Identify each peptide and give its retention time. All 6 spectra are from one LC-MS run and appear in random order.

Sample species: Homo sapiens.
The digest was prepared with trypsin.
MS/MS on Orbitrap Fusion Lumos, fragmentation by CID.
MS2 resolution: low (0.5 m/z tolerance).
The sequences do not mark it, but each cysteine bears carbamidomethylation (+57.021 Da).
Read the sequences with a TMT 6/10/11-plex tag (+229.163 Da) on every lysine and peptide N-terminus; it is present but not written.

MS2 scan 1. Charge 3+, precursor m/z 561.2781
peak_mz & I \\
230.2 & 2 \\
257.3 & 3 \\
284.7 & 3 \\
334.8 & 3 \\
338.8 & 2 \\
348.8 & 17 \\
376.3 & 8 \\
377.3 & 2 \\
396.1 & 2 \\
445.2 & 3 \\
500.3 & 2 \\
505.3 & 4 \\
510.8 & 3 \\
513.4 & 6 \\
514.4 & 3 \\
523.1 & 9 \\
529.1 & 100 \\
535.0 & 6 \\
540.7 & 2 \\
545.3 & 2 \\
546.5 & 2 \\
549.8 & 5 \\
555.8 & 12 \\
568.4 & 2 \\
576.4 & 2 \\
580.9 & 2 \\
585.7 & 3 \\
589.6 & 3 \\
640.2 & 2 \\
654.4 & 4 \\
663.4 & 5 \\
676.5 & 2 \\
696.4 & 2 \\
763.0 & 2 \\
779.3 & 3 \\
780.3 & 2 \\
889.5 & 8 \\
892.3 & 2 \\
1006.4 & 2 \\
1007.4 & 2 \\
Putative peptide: CDGCGLNYHK (0.99)
Peak identities: 257.3 = y2++, 376.3 = y1+, 377.3 = y1+ M+1, 505.3 = b2+, 513.4 = y2+, 589.6 = y8++, 779.3 = b5+, 780.3 = b5+ M+1, 1006.4 = b7+
Eluted at 22.3 min

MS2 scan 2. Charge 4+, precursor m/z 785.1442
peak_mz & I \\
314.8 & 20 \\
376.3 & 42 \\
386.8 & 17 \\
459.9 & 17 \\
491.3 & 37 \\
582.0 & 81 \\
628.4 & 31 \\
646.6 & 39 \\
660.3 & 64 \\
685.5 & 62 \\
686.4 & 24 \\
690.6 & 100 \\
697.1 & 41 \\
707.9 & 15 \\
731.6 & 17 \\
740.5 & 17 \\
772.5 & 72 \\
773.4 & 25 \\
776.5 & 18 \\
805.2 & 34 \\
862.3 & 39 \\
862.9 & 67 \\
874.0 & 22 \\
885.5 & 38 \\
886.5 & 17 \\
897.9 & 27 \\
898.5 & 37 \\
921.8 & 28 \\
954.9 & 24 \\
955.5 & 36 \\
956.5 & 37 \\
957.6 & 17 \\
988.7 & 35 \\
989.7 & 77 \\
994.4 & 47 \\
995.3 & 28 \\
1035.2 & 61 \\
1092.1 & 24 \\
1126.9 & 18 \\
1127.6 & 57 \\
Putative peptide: TKTEEDETSEDANCLALSGHDK (0.99)
Peak identities: 314.8 = y3++, 376.3 = y1+, 459.9 = b4++, 491.3 = y2+, 582.0 = b6++, 628.4 = y3+, 646.6 = b7++, 685.5 = y4+, 686.4 = y4+ M+1, 697.1 = b8++, 707.9 = y11++, 740.5 = b9++, 772.5 = y5+, 773.4 = y5+ M+1, 805.2 = b10++, 862.3 = b11++, 885.5 = y6+, 886.5 = y6+ M+1, 897.9 = b12++, 921.8 = b21+++, 954.9 = b13++, 956.5 = y7+, 957.6 = y7+ M+1, 988.7 = y16++, 1035.2 = b14++, 1126.9 = b16++
Eluted at 39.8 min

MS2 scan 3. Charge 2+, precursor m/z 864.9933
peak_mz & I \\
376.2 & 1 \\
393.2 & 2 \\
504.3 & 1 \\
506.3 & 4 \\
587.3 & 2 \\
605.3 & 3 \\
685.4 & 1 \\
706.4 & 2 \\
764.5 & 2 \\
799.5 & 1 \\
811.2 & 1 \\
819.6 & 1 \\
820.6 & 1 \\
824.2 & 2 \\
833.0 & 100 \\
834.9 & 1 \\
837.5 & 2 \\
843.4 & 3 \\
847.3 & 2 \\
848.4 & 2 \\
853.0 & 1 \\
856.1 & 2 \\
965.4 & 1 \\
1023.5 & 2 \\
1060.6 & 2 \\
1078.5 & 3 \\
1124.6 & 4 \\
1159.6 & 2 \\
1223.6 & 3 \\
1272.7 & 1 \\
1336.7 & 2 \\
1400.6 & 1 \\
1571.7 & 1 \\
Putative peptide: YIVTCVIM[Oxidation]QK (0.99)
Peak identities: 376.2 = y1+, 393.2 = b1+, 504.3 = y2+, 506.3 = b2+, 587.3 = b3-H2O+, 605.3 = b3+, 706.4 = b4+, 1060.6 = b7-H2O+, 1078.5 = b7+, 1124.6 = y7+, 1223.6 = y8+
Eluted at 119.2 min

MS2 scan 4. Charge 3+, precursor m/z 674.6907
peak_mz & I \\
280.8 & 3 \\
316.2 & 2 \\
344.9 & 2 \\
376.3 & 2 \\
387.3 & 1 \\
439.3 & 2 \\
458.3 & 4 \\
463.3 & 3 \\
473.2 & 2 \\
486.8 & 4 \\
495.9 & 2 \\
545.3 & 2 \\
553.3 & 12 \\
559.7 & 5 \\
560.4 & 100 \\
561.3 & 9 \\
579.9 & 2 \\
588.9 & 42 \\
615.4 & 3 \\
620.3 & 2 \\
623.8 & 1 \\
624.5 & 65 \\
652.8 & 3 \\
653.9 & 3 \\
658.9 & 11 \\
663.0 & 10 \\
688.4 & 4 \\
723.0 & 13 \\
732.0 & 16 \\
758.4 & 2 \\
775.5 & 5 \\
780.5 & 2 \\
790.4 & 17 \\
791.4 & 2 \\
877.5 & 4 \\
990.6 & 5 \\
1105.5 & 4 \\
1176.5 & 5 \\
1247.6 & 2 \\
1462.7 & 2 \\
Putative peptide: DM[Oxidation]QGLSLDAASQPSK (0.99)
Peak identities: 280.8 = y3++, 376.3 = y1+, 463.3 = y2+, 486.8 = b7-H2O++, 495.9 = b7++, 553.3 = b8++, 560.4 = y3+, 561.3 = y3+ M+1, 588.9 = b9++, 615.4 = b10-H2O++, 620.3 = b3+, 624.5 = b10++, 658.9 = b11-H2O++, 688.4 = y4+, 723.0 = b12-H2O++, 732.0 = b12++, 758.4 = y5-NH3+, 775.5 = y5+, 780.5 = b13++, 790.4 = b5+, 791.4 = b5+ M+1, 877.5 = b6+, 990.6 = b7+, 1105.5 = b8+, 1176.5 = b9+, 1247.6 = b10+, 1462.7 = b12+
Eluted at 56.0 min

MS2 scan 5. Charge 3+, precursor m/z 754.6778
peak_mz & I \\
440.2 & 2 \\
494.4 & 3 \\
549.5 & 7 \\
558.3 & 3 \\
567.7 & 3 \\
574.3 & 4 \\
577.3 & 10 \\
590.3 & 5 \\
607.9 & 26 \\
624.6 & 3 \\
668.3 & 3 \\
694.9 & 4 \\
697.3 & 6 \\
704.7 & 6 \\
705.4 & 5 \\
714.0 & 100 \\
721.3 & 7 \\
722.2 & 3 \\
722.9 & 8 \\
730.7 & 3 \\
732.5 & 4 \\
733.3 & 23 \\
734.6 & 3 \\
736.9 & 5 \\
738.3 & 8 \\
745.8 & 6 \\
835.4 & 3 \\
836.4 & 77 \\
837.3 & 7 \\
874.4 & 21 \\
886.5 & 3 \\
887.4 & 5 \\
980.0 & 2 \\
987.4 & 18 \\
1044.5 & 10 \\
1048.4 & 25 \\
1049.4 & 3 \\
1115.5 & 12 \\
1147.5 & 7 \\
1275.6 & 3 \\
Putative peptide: DTGSMDPDVQLCHCIER (0.99)
Peak identities: 494.4 = y7++, 574.3 = b9++, 577.3 = y4+, 590.3 = b4+, 607.9 = y9++, 694.9 = b11++, 697.3 = y5-NH3+, 714.0 = y11++, 721.3 = b5+, 722.2 = b5+ M+1, 836.4 = b6+, 837.3 = b6+ M+1, 874.4 = y6+, 980.0 = b15++, 987.4 = y7+, 1044.5 = b16++, 1048.4 = b8+, 1049.4 = b8+ M+1, 1115.5 = y8+, 1147.5 = b9+, 1275.6 = b10+
Eluted at 54.1 min

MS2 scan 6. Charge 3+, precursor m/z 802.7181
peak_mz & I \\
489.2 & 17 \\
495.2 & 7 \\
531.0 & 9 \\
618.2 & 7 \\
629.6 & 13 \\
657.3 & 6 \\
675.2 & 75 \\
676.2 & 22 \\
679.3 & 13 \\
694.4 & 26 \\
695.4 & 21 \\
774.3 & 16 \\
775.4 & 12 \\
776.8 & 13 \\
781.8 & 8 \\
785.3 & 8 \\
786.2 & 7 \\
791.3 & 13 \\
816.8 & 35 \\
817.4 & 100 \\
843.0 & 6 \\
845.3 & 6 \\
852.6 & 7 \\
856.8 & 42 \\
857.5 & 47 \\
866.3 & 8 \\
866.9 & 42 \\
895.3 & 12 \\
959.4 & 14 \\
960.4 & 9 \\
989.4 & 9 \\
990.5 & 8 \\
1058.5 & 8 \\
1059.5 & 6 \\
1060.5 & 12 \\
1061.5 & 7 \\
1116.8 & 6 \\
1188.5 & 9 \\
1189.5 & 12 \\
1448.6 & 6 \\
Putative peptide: MAWEEIAQCVNAVGEGEQR (0.99)
Peak identities: 489.2 = y4+, 495.2 = b6++, 531.0 = b7++, 657.3 = y6-H2O+, 675.2 = y6+, 676.2 = y6+ M+1, 774.3 = y7+, 781.8 = b11++, 816.8 = b12++, 845.3 = y8+, 857.5 = b13-H2O++, 866.9 = b13++, 895.3 = y16++ or b14++, 959.4 = y9+, 960.4 = y9+ M+1, 989.4 = b6+, 1058.5 = y10+, 1059.5 = y10+ M+1, 1060.5 = b7+, 1061.5 = b7+ M+1, 1188.5 = b8+
Eluted at 177.4 min